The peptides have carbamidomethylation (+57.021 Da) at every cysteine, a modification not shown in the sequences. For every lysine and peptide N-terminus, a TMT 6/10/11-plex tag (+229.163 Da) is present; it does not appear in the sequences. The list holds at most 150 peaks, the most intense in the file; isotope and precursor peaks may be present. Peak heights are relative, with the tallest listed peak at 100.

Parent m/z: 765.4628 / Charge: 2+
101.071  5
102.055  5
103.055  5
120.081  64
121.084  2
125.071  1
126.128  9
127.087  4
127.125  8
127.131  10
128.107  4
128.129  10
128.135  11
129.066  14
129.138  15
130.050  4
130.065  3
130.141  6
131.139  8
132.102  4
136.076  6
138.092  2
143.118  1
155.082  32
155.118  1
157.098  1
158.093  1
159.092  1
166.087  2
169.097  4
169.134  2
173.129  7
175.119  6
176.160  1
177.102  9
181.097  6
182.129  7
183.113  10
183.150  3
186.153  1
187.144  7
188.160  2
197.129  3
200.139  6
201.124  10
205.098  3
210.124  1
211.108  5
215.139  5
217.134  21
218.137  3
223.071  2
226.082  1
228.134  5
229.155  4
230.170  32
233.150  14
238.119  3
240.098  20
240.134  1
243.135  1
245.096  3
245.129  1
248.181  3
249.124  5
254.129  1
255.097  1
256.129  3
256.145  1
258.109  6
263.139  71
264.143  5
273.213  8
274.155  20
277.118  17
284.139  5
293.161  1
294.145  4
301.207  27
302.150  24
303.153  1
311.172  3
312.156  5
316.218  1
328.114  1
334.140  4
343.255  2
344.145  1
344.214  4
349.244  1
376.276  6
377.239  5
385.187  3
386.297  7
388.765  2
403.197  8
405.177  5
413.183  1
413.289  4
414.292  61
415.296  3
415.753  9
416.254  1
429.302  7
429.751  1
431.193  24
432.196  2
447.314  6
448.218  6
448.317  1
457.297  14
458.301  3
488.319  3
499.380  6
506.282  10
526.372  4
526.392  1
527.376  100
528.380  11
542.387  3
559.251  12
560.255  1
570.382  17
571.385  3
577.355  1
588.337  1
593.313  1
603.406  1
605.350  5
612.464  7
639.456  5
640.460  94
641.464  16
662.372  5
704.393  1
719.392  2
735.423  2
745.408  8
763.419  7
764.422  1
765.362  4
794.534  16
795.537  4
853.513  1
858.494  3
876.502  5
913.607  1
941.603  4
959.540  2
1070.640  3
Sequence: ALLLPGFEQVTL (prob. 0.99)
PTMs: only the fixed ones
Formula: C70[13C]4H121N14[15N]O19
Calculated monoisotopic mass: 1528.9068 Da
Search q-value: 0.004
From protein: Tudor domain-containing protein (EMIHUDRAFT_452958, R1BI48)
Organism: Emiliania huxleyi
Cleavage: one end was not made by the enzyme
Peak assignments:
* 101.071 = imm Q
* 102.055 = imm E
* 120.081 = imm F
* 121.084 = imm F M+1
* 126.128 = tag reporter
* 127.125 = tag reporter
* 127.131 = tag reporter
* 128.129 = tag reporter
* 128.135 = tag reporter
* 129.138 = tag reporter
* 130.141 = tag reporter
* 131.139 = tag reporter
* 132.102 = y1
* 215.139 = y2-H2O
* 230.170 = whole tag
* 233.150 = y2
* 273.213 = a1
* 301.207 = b1
* 302.150 = int PGF
* 303.153 = int PGF M+1
* 334.140 = int GFE
* 386.297 = a2
* 405.177 = int FEQ
* 414.292 = b2
* 415.296 = b2 M+1
* 431.193 = int PGFE
* 432.196 = int PGFE M+1
* 499.380 = a3
* 527.376 = b3
* 528.380 = b3 M+1
* 559.251 = int PGFEQ
* 560.255 = int PGFEQ M+1
* 612.464 = a4
* 640.460 = b4
* 641.464 = b4 M+1
* 794.534 = b6
* 795.537 = b6 M+1
* 913.607 = a7
* 941.603 = b7
* 1070.640 = b8

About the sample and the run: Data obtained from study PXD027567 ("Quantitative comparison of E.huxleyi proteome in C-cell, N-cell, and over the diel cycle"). The biological material was derived from Emiliania huxleyi. The protease used was trypsin. The measurements used Q Exactive HF as the mass spectrometer and HCD for fragmentation.